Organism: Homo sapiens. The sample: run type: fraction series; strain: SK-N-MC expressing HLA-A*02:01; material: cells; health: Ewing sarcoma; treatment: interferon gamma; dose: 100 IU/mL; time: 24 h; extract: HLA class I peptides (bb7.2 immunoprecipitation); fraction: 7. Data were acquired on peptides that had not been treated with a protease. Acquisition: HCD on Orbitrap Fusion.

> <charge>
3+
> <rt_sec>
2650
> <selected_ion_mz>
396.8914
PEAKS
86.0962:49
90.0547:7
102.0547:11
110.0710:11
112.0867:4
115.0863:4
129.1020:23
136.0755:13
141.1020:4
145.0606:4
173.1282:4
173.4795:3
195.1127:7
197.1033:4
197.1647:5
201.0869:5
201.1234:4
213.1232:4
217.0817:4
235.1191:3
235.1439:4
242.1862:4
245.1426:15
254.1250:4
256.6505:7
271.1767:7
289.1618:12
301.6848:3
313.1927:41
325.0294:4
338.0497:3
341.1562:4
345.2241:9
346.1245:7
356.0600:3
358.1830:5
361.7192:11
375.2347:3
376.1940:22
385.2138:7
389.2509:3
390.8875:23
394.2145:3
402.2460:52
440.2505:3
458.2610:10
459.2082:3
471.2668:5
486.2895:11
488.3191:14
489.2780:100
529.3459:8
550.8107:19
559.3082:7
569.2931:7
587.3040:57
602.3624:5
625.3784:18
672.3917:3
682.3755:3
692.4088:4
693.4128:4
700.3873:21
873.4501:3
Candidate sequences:
1. KLSEELSGGRL	0.99
Formula: C50H89N15O18
Explained intensity: 59%
Bond coverage: 6 of 10
Protein: Actin-related protein 3 (ACTR3, P61158)
Location: 348-358
Neutral mass: 1187.652 Da
Assignments:
86.0962,immonium L/I
102.0547,immonium E
112.0867,immonium R-NH3
145.0606,internal SG
173.1282,internal LS-CO
201.1234,internal LS
217.0817,internal SE
242.1862,b2
245.1426,y5 2+
271.1767,y2-NH3
301.6848,y6 2+
345.2241,y3
346.1245,internal SEE
358.1830,internal SGGR
390.8875,prec-H2O 3+
394.2145,b7 2+
402.2460,y4
440.2505,b4-H2O
458.2610,b4
459.2082,internal LSEE
471.2668,y5-H2O
489.2780,y5
559.3082,a5
569.2931,b5-H2O
587.3040,b5
602.3624,y6
672.3917,a6
682.3755,b6-H2O
700.3873,b6